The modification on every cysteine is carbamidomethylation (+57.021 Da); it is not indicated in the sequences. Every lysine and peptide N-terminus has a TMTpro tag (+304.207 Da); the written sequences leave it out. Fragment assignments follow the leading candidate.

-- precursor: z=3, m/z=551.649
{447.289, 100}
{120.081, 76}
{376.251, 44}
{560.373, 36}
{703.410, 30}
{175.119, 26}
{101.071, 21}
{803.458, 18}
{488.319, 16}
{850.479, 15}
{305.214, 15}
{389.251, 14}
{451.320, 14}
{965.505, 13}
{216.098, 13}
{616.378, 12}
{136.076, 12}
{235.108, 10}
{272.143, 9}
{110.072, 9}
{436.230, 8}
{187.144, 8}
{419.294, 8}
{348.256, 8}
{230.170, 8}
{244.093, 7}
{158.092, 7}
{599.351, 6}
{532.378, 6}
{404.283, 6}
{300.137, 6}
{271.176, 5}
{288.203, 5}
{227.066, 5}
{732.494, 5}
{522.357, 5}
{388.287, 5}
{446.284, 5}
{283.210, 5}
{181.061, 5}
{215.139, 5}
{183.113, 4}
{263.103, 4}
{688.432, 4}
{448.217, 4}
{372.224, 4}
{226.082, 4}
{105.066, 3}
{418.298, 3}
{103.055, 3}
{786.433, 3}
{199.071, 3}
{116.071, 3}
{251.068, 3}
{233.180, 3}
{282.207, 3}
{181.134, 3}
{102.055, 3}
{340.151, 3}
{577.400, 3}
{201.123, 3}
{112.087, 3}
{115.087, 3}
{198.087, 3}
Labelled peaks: 175.119 is y1, 288.203 is y2, 389.251 is y3, 488.319 is y4, 616.378 is y5, 703.410 is y6, 850.479 is y7, 965.505 is y8, 376.251 is b1, 447.289 is b2, 560.373 is b3, 688.432 is b4, 803.458 is b5, 158.092 is y1-NH3, 271.176 is y2-NH3, 372.224 is y3-NH3, 599.351 is y5-NH3, 786.433 is b5-NH3, 348.256 is a1, 419.294 is a2, 532.378 is a3, 183.113 is int VT-H2O, 187.144 is int TL-CO, 198.087 is int SQ-H2O, 201.123 is int VT, 215.139 is int TL, 216.098 is int SQ, 235.108 is int FS, 244.093 is int QD, 263.103 is int DF, 101.071 is imm Q, 112.087 is imm R-NH3, 120.081 is imm F, 305.214 is intact tag
Likeliest peptide: AALQDFSQVTLR
Confidence: 0.99
Molecular formula: C67[13C]7H122N18[15N]2O22 | Calculated mass: 1651.9218 Da | Explained intensity: 78% | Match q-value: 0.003 | Protein's organism: Homo sapiens | Residues the ladder does not order: none

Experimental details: Source species: Homo sapiens. Conditions of this sample: strain: PC3; fraction: 12. The peptides result from digestion with trypsin. Fragment spectra were generated by HCD and measured on Q Exactive.